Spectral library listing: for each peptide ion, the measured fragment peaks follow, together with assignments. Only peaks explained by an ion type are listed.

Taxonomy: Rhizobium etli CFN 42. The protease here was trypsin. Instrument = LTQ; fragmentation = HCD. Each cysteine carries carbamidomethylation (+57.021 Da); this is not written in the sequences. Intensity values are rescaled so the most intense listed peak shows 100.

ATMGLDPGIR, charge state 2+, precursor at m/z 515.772
[145.098 13] [a2]
[173.093 13] [b2]
[175.120 18] [y1]
[189.070 4] [int MG]
[201.124 4] [int LD-28]
[229.119 4] [int LD]
[286.124 6] [b3-18]
[288.204 7] [y2]
[361.155 4] [b4]
[417.180 5] [int MGLD]
[425.251 3] [y4-17]
[442.278 100] [y4]
[557.306 13] [y5]
[670.389 6] [y6]
[727.412 52] [y7]
[858.452 31] [y8]
Confidence: secure